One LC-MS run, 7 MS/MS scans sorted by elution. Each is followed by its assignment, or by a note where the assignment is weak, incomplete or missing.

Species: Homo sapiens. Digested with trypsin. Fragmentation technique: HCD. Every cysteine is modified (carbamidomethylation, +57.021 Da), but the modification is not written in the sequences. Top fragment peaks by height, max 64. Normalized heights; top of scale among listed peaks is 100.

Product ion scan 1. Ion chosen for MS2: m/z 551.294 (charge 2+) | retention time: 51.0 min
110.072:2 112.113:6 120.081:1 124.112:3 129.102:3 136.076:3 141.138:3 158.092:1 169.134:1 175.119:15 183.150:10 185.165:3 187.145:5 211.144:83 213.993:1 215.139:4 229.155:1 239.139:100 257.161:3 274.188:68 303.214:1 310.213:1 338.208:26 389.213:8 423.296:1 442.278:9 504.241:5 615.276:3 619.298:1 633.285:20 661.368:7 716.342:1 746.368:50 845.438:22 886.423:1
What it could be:
  (ac)-TLVIEDDVR | secure, 99%
Interpreted peaks:
158.092,y1-17
175.119,y1
229.155,a2
239.139,b2-18
257.161,y2-17
274.188,y2
338.208,b3-18
389.213,y3
504.241,y4
615.276,y5-18
633.285,y5
746.368,y6
845.438,y7

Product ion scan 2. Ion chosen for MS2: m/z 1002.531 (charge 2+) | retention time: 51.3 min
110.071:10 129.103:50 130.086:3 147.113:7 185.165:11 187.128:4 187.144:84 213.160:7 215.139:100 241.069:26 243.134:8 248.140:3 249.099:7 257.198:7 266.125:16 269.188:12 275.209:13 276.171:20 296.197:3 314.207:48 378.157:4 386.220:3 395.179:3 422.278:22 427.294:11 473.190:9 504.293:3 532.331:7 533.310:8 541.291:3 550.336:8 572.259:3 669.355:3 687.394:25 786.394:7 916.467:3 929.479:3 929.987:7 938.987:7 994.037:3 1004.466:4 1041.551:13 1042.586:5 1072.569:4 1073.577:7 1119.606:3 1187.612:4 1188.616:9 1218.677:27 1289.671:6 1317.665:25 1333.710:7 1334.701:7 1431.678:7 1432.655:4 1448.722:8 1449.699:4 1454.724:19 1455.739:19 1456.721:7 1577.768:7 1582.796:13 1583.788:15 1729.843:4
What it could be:
  TLVIEDDVRFEHQFKK | secure, 99%
Interpreted peaks:
110.071,imm. H
129.103,y1-18
130.086,y1-17
147.113,y1
185.165,internal LV-28
187.144,a2
213.160,internal LV
215.139,b2
243.134,internal IE
257.198,y2-18
266.125,internal HQ
275.209,y2
276.171,internal FK
296.197,b3-18
314.207,b3
422.278,y3
427.294,b4
473.190,internal IEDD
533.310,y4-17
541.291,internal HQFK
550.336,y4
687.394,y5
786.394,b7
929.479,b15^2+
929.987,b15^2+ M+1
994.037,prec-17^2+
1041.551,b9
1119.606,y8
1188.616,b10
1218.677,y9
1289.671,a11
1317.665,b11
1333.710,y10
1431.678,y11-17
1448.722,y11
1454.724,b12
1455.739,b12 M+1
1577.768,y12
1582.796,b13
1583.788,b13 M+1
1729.843,b14

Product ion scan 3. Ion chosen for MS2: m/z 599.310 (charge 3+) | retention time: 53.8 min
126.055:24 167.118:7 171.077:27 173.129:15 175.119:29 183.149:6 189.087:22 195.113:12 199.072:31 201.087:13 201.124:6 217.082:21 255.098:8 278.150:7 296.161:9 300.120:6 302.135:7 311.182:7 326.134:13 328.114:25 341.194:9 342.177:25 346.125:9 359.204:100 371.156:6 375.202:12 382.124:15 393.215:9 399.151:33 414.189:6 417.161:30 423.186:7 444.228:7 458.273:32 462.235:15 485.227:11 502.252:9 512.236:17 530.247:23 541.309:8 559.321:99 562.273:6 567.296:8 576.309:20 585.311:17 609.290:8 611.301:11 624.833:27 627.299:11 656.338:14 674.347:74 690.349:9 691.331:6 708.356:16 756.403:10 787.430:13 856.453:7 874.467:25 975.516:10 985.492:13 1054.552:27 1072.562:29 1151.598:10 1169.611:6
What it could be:
  N(deam)TEALPPPTSLDTVPSR | secure, 99%
Interpreted peaks:
167.118,internal PP-28
173.129,internal SL-28
175.119,y1
189.087,a2
195.113,internal PP
199.072,b2-18
201.087,internal EA
201.124,internal SL
217.082,b2
278.150,internal PPT-18
296.161,internal PPT
302.135,internal TEA
328.114,b3-18
341.194,y3-18
342.177,y3-17
346.125,b3
359.204,y3
393.215,internal PPPT
399.151,b4-18
417.161,b4
458.273,y4
502.252,a5
512.236,b5-18
530.247,b5
541.309,y5-18
559.321,y5
576.309,y11-18^2+
585.311,y11^2+
609.290,b6-18
611.301,internal PPTSLD
624.833,y12-18^2+
627.299,b6
656.338,y6-18
674.347,y6
787.430,y7
856.453,y8-18
874.467,y8
975.516,y9
1054.552,y10-18
1072.562,y10
1151.598,y11-18
1169.611,y11

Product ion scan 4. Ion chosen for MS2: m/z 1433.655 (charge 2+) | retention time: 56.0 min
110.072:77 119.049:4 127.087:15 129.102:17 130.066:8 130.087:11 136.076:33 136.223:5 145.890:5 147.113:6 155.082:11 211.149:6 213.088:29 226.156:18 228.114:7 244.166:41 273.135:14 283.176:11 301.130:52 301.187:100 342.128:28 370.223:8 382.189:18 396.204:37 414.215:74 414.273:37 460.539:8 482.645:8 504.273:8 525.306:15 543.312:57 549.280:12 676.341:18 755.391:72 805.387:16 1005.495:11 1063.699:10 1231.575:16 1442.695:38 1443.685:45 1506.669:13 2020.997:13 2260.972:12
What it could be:
  LYHYVEWRPM(ox)DEPESYPDEIGPK | secure, 99%
Interpreted peaks:
110.072,imm. H
127.087,internal GP-28
129.102,y1-18
130.087,y1-17
136.076,imm. Y
147.113,y1
155.082,internal GP
213.088,internal PD
226.156,y2-18
244.166,y2
273.135,internal YH-28
283.176,y3-18
301.130,internal YH
301.187,y3
342.128,internal DEP
396.204,b3-18
414.215,b3
414.273,y4
525.306,y5-18
543.312,y5
676.341,b5
755.391,y7
805.387,b6
1005.495,y9
1231.575,y11
1506.669,b11

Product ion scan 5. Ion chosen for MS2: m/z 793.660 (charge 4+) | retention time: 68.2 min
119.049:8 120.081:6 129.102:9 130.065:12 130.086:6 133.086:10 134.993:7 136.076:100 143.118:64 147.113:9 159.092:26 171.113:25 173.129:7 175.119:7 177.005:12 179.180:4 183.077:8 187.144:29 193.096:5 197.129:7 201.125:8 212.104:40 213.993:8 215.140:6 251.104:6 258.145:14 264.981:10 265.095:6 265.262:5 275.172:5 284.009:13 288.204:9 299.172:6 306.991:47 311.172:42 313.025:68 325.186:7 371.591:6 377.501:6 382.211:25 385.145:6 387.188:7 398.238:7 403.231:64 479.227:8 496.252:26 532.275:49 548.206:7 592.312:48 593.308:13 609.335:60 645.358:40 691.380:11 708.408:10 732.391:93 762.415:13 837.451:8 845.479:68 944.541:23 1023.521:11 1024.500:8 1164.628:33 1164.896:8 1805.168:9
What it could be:
  AVPNVANLVEADYSYWTLGYVISLEGAQK at M+1 | probable, 90%
Interpreted peaks:
129.102,y1-18
130.086,y1-17
136.076,imm. Y
143.118,a2
147.113,y1
159.092,imm. W
171.113,b2
173.129,internal IS-28
187.144,internal TL-28
197.129,internal VP
201.125,internal IS
212.104,internal PN
215.140,internal TL
251.104,internal YS
258.145,y2-17
275.172,y2
299.172,internal ANL
311.172,internal VPN
382.211,b4
387.188,internal SLEG
398.238,internal VANL
403.231,y4
496.252,internal PNVAN
532.275,y5
609.335,internal PNVANL
645.358,y6
732.391,y7
762.415,b8-17
845.479,y8
944.541,y9
1164.628,y11

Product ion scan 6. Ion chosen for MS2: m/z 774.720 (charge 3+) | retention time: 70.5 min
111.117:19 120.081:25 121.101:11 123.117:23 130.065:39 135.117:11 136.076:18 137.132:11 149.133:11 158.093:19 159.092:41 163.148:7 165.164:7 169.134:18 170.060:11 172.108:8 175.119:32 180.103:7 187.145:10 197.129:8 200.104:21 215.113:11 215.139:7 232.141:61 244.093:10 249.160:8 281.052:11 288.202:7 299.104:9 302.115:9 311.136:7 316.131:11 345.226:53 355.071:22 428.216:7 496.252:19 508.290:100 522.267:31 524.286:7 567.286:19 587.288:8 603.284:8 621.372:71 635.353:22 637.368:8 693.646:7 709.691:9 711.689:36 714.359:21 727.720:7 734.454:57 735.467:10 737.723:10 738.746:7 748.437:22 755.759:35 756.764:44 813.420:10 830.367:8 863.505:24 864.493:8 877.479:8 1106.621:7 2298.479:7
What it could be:
  LM(ox)DNIDQAQLDWELIYIGR | probable, 90%
Interpreted peaks:
136.076,imm. Y
158.093,y1-17
159.092,imm. W
172.108,internal QA-28
175.119,y1
197.129,b2-64
200.104,internal QA
215.113,y2-17
232.141,y2
244.093,internal DQ
302.115,internal DW
316.131,internal WE
345.226,y3
428.216,internal IDQA
508.290,y4
603.284,b5
621.372,y5
734.454,y6
863.505,y7

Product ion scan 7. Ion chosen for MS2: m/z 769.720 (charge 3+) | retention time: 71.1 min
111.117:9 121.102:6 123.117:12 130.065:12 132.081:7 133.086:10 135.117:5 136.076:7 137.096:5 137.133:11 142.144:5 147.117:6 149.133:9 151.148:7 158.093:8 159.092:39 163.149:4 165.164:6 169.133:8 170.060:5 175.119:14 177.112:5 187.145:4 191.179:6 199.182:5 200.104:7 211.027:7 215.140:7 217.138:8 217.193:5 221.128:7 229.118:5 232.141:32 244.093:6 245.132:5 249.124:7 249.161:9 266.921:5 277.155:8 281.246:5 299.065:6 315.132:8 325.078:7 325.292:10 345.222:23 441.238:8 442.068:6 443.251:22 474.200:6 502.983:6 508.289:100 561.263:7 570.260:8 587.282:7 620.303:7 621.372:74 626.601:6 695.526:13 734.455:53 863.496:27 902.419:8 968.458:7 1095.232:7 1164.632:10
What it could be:
  LMDNIDQAQLDWELIYIGR at M+1 | favoured, 80%
  LMDNIDQAQ(deam)LDWELIYIGR | outside chance, 5%
  another sequence or form | outside chance, 15%
Interpreted peaks under the best match:
136.076,imm. Y
158.093,y1-17
159.092,imm. W
175.119,y1
200.104,internal QA
217.138,a2
229.118,internal ID
232.141,y2
244.093,internal DQ
245.132,b2
249.161,internal IY-28
277.155,internal IY
315.132,internal DQA
345.222,y3
474.200,b4
508.289,y4
570.260,b5-17
587.282,b5
621.372,y5
734.455,y6
863.496,y7